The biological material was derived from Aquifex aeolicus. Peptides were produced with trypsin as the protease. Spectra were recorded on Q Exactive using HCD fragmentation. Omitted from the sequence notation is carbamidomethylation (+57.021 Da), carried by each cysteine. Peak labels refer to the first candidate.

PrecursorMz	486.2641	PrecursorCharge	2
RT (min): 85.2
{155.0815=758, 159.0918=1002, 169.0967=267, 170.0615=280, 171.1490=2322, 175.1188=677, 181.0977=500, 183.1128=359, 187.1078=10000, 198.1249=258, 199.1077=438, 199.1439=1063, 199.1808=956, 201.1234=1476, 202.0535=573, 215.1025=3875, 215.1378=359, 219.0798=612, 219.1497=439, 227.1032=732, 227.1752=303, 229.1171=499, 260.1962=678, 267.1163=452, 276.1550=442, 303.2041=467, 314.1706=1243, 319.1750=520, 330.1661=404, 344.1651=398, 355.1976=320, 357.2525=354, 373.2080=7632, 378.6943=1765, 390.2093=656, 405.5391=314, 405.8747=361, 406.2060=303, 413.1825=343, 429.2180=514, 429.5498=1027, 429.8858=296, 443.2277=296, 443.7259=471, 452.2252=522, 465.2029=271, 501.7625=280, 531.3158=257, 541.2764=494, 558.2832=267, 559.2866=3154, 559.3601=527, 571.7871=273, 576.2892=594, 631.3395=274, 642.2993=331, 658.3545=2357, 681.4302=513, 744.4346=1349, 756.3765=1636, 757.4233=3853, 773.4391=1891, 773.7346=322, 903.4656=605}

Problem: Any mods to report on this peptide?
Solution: None.

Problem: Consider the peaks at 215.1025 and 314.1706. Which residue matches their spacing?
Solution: gap=99.0681; residue=valine (V); residue mass=99.0684

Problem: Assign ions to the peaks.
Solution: 276.1550: y2 +EK | 373.2080: y3 +P | 559.2866: y4 +W | 658.3545: y5 +V | 757.4233: y6 +V | 215.1025: b2 +DV | 314.1706: b3 +V | 355.1976: y3-H2O | 541.2764: y4-H2O | 187.1078: a2 | 171.1490: int. VV-CO | 199.1077: int. PE-CO | 199.1439: int. VV | 227.1032: int. PE | 413.1825: int. WPE | 159.0918: imm W

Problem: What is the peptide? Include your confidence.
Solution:
1. DVVVWPEK (0.99)

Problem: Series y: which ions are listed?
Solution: y2, y3, y4, y5 and y6.

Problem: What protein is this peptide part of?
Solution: Mannose-1-phosphate guanyltransferase (mpg, O66933), residues 356 to 363.

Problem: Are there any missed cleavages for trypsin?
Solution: Missed sites: 0.